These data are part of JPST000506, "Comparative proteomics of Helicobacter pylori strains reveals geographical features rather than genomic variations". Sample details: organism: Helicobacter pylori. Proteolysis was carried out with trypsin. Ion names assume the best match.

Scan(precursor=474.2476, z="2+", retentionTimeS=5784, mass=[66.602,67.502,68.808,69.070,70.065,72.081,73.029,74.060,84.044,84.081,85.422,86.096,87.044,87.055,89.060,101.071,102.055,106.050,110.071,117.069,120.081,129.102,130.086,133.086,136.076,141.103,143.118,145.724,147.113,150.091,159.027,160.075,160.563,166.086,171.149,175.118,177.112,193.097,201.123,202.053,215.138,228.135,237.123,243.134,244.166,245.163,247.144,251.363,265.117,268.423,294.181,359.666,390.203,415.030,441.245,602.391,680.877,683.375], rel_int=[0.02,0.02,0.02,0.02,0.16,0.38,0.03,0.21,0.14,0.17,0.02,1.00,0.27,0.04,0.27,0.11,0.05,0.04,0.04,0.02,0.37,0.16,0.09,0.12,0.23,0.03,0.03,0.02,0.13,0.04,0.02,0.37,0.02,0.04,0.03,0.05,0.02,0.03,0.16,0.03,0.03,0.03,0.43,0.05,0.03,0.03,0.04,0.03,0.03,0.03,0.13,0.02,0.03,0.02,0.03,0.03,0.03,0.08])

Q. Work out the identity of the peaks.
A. y1 +K = 147.113; y2 +F = 294.181; y3 +F = 441.245; y5 +EL = 683.375; b2 +TY = 265.117; y1-H2O = 129.102; y1-NH3 = 130.086; a1 = 74.060; a2 = 237.123; internal-EL-CO = 215.138; internal-EL = 243.134; internal-ELF = 390.203; immonium E-H2O = 84.044; immonium K-NH3 = 84.081; immonium L/I = 86.096; immonium E = 102.055; immonium F = 120.081; immonium Y = 136.076

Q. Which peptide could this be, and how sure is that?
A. TYELFFK, probability 0.90

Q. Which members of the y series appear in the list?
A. y1, y2, y3 and y5.

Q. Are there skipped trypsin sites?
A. None were missed.